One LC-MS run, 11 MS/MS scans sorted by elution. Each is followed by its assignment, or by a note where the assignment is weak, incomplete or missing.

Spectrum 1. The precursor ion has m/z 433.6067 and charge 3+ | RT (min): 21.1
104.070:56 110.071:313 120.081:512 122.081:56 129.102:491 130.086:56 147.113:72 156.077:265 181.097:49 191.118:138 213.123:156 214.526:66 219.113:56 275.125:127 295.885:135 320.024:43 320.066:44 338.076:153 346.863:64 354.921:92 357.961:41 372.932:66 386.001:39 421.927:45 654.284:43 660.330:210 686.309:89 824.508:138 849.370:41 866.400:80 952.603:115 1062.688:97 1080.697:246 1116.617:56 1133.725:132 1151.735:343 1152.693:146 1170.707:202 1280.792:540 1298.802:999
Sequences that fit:
1) FAKKHNKKGLK, 0.99
Chemical formula: C60H103N19O13 | Monoisotopic mass: 1297.7983 Da | Matched intensity: 55% | Protein's organism: Homo sapiens | Precursor neutral mass: 1297.798 Da
Fragment matches: 147.113 y1 +K; 824.508 y7; 952.603 y8 +K; 1080.697 y9 +K; 1151.735 y10 +A; 219.113 b2 +FA; 1152.693 b10; 129.102 y1-H2O; 130.086 y1-NH3; 191.118 a2; 1298.802 parent; 110.071 H immonium; 120.081 F immonium

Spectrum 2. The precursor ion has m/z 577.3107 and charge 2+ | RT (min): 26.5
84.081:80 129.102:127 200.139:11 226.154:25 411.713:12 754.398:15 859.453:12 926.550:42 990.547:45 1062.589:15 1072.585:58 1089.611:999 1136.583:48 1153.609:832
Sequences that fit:
1) KAAEM(ox)RRIY, 0.90
Chemical formula: C49H84N16O14S | Monoisotopic mass: 1152.6074 Da | Matched intensity: 41% | Protein's organism: Homo sapiens | Precursor neutral mass: 1152.607 Da
Fragment matches: 754.398 y5; 200.139 b2 +KA; 859.453 b7; 1153.609 parent; 84.081 K-NH3 immonium

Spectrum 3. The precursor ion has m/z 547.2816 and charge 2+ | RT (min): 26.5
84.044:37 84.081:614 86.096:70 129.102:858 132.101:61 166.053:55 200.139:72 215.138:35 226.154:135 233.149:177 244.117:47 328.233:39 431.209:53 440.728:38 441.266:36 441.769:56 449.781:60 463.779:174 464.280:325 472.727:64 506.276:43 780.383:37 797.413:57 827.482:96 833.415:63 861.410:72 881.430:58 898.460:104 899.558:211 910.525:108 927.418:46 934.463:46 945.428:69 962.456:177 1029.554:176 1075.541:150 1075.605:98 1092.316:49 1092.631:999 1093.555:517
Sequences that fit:
1) KAKEM(ox)QETL, 0.90
Chemical formula: C45H80N12O17S | Monoisotopic mass: 1092.5485 Da | Matched intensity: 38% | Protein's organism: Homo sapiens | Precursor neutral mass: 1092.549 Da
Fragment matches: 132.101 y1 +L; 233.149 y2 +T; 200.139 b2 +KA; 328.233 b3 +K; 861.410 b7; 431.209 b7++; 962.456 b8 +T; 215.138 y2-H2O; 797.413 b7-CH4SO; 898.460 b8-CH4SO; 945.428 b8-NH3; 472.727 b8-H2O++; 833.415 a7; 934.463 a8; 1093.555 parent; 84.044 E-H2O immonium; 84.081 K-NH3 immonium; 86.096 L/I immonium

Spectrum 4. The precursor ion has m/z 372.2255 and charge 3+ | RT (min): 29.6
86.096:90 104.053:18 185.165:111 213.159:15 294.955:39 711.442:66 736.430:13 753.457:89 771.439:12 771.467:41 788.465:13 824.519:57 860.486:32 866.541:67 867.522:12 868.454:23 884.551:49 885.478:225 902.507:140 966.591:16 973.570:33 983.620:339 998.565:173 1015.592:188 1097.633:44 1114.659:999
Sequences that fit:
1) VINGRIRRM, 0.90
Chemical formula: C46H87N19O11S | Monoisotopic mass: 1113.6553 Da | Matched intensity: 68% | Protein's organism: Homo sapiens | Precursor neutral mass: 1113.655 Da
Fragment matches: 788.465 y6; 902.507 y7 +N; 1015.592 y8 +I; 213.159 b2 +VI; 771.439 y6-NH3; 885.478 y7-NH3; 998.565 y8-NH3; 185.165 a2; 1114.659 parent; 86.096 L/I immonium; 104.053 M immonium

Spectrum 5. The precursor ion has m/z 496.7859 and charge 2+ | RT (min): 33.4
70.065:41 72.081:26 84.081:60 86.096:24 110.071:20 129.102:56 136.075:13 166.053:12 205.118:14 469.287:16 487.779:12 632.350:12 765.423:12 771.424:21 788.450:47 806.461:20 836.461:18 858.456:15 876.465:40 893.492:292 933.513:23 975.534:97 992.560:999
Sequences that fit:
1) RAAGLYRSV, 0.90
Chemical formula: C43H73N15O12 | Monoisotopic mass: 991.5563 Da | Matched intensity: 65% | Protein's organism: Homo sapiens | Precursor neutral mass: 991.557 Da
Fragment matches: 205.118 y2 +SV; 765.423 y7; 836.461 y8 +A; 469.287 b5; 632.350 b6 +Y; 788.450 b7 +R; 771.424 b7-NH3; 858.456 b8-NH3; 487.779 parent-H2O++; 992.560 parent; 72.081 V immonium; 86.096 L/I immonium; 136.075 Y immonium

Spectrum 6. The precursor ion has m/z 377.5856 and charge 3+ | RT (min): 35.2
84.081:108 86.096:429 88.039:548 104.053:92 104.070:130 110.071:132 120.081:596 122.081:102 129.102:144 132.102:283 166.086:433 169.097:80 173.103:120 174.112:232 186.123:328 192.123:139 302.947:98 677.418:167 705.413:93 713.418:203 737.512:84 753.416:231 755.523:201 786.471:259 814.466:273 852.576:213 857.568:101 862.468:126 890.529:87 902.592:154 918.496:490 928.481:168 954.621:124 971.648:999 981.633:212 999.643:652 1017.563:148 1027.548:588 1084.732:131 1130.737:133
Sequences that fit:
1) RTKKKIPFL, 0.90
Chemical formula: C54H95N15O11 | Monoisotopic mass: 1129.7335 Da | Matched intensity: 40% | Protein's organism: Homo sapiens | Precursor neutral mass: 1129.735 Da
Fragment matches: 132.102 y1 +L; 755.523 b6; 852.576 b7 +P; 999.643 b8 +F; 737.512 b6-H2O; 981.633 b8-H2O; 971.648 a8; 1130.737 parent; 84.081 K-NH3 immonium; 86.096 L/I immonium; 120.081 F immonium

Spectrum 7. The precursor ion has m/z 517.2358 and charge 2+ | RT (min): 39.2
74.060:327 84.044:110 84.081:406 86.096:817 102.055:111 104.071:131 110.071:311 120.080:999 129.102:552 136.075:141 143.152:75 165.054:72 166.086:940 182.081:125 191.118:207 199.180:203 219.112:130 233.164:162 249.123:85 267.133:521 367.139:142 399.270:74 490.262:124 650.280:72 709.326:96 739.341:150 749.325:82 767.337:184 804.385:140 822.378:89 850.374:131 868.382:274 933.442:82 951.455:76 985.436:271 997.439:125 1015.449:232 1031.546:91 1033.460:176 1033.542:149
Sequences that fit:
1) FAKGM(ox)SETF, 0.90
Chemical formula: C46H68N10O15S | Monoisotopic mass: 1032.4586 Da | Matched intensity: 54% | Protein's organism: Homo sapiens | Precursor neutral mass: 1032.457 Da
Fragment matches: 166.086 y1 +F; 267.133 y2 +T; 219.112 b2 +FA; 767.337 b7; 868.382 b8 +T; 249.123 y2-H2O; 749.325 b7-H2O; 804.385 b8-CH4SO; 850.374 b8-H2O; 191.118 a2; 739.341 a7; 1033.460 parent; 74.060 T immonium; 84.044 E-H2O immonium; 84.081 K-NH3 immonium; 102.055 E immonium; 120.080 F immonium

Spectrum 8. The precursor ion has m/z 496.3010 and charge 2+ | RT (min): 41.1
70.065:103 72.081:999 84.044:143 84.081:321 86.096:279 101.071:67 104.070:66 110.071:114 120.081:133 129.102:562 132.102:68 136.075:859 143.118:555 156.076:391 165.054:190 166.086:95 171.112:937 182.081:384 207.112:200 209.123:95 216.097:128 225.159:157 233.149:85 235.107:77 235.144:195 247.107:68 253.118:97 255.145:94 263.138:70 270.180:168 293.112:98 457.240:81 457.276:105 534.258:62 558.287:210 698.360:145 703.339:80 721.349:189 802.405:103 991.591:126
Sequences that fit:
1) KIQQLKFS, 0.35
2) KAINALKSF, 0.25
More than one sequence is compatible with the scan.
Precursor neutral mass: 990.587 Da
Fragment matches for the leading candidate: 253.118 y2 +FS; 235.107 y2-H2O; 225.159 b2-NH3; 991.591 parent; 84.044 Q-NH3 immonium; 84.081 K-NH3 immonium; 86.096 L/I immonium; 101.071 Q immonium; 120.081 F immonium

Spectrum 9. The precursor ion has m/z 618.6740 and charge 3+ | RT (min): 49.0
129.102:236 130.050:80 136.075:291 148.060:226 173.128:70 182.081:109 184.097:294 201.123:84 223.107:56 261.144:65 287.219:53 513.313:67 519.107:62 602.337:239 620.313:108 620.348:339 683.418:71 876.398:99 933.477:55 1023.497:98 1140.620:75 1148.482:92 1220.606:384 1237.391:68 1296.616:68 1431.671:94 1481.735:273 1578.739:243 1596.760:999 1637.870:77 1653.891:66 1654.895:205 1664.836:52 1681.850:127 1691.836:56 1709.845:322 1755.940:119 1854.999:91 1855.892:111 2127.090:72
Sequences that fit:
1) VTSYLTKKFAELRSPN, 0.55
2) FLFSEKPEKNLLIFE, 0.05
More than one sequence is compatible with the scan.
Precursor neutral mass: 1853.000 Da
Fragment matches for the leading candidate: 933.477 y8; 1653.891 y14; 201.123 b2 +VT; 173.128 a2; 136.075 Y immonium

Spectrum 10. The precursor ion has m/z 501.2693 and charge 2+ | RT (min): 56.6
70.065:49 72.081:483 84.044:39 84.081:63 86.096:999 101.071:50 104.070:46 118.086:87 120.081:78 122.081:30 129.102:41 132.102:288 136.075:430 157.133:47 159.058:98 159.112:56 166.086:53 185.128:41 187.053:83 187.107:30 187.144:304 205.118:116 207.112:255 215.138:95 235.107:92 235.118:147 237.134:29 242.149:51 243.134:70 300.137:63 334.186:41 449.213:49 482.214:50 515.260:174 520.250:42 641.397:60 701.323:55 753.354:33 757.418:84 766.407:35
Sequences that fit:
1) KAFSYSSVL, 0.60
Precursor neutral mass: 1000.524 Da
Fragment matches: 132.102 y1 +L; 753.354 b7-H2O; 159.112 internal SV-CO; 187.107 internal SV; 207.112 internal FS-CO; 235.107 internal FS; 72.081 V immonium; 84.081 K-NH3 immonium; 86.096 L/I immonium; 120.081 F immonium; 136.075 Y immonium

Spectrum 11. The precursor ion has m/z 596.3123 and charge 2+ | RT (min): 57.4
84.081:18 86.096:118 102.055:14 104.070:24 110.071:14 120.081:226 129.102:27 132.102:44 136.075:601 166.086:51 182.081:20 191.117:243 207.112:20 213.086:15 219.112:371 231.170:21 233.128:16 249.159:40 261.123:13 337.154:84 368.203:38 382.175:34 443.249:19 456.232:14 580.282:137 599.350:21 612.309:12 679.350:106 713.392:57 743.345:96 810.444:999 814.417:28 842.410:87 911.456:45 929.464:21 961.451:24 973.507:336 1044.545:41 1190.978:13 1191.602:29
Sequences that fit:
1) FAYPNRPDVL, 0.99
Chemical formula: C56H82N14O15 | Monoisotopic mass: 1190.6084 Da | Matched intensity: 84% | Protein's organism: Homo sapiens | Precursor neutral mass: 1190.610 Da
Fragment matches: 132.102 y1 +L; 231.170 y2 +V; 443.249 y4 +PD; 599.350 y5 +R; 713.392 y6 +N; 810.444 y7 +P; 973.507 y8 +Y; 1044.545 y9 +A; 219.112 b2 +FA; 382.175 b3 +Y; 961.451 b8; 191.117 a2; 213.086 internal PD; 233.128 internal YP-CO; 261.123 internal YP; 368.203 internal PNR; 580.282 internal PNRPD; 679.350 internal PNRPDV; 86.096 L/I immonium; 120.081 F immonium; 136.075 Y immonium

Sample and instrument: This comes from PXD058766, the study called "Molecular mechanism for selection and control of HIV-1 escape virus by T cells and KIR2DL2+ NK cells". Organisms in this study: Homo sapiens and Human immunodeficiency virus 1. The study examines how HLA-C*12:02-restricted CD8+ T cells select an HIV-1 Pol escape mutant (PolV472A) and how KIR2DL2+ NK cells recognise cells infected with it. HLA class I immunopeptidomes were profiled from CD4.221-C*12:02 cells infected with wild-type NL4-3 or the PolV472A mutant virus, each sample split into odd and even HPLC fraction pools. Sample details: strain: CD4.221-C*12:02; material: B lymphoblastoid cells; treatment: HIV-1 NL4-3 infection; genotype: virus wild type; time: 3 days post infection; extract: HLA class I peptides (W6/32 immunoprecipitation); fraction: odd fraction pool. Take into account that no protease digestion was applied to these peptides. The mass spectrometer was Q Exactive HF.